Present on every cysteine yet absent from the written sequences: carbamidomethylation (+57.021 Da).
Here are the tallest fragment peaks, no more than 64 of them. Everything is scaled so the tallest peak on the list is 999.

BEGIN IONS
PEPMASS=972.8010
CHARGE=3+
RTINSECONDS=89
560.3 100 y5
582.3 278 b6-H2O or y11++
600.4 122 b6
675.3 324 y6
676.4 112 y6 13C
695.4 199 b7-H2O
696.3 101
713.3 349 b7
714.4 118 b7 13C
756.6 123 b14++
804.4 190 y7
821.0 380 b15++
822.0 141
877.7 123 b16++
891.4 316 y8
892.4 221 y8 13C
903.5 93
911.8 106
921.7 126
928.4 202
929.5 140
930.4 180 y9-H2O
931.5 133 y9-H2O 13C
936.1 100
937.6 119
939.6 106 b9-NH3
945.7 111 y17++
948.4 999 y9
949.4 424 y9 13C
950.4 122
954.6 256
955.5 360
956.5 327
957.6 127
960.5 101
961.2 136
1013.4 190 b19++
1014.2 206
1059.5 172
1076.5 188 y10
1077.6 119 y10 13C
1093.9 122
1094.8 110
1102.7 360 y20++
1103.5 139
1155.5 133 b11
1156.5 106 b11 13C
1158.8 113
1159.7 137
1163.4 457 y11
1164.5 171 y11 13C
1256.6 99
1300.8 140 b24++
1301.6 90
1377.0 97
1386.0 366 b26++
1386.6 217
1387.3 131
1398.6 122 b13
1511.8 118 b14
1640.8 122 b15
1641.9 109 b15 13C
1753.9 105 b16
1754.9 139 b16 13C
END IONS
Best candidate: SLSAQLINEAQNELELSQGSEDNEGIK
Certainty: very strong, 99%
Calculated monoisotopic mass: 2915.3996 Da; Precursor mass error: -6.3 ppm; Explained intensity: 65%; Precursor neutral mass: 2915.381 Da; Residues whose order the peaks leave open: S1-L6, N8-A10, N12-E13, N23-E24, G25-I26

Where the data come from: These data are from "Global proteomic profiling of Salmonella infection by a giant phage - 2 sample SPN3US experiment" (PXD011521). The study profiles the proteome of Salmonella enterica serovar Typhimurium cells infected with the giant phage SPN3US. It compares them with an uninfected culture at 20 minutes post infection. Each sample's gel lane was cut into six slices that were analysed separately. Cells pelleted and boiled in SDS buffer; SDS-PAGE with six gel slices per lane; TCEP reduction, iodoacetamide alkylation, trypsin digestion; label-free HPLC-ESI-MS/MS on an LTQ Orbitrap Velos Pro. The proteins were cleaved with trypsin. The mass spectrometer was LTQ Orbitrap Velos. Expect fragment mass errors of up to 0.5 m/z.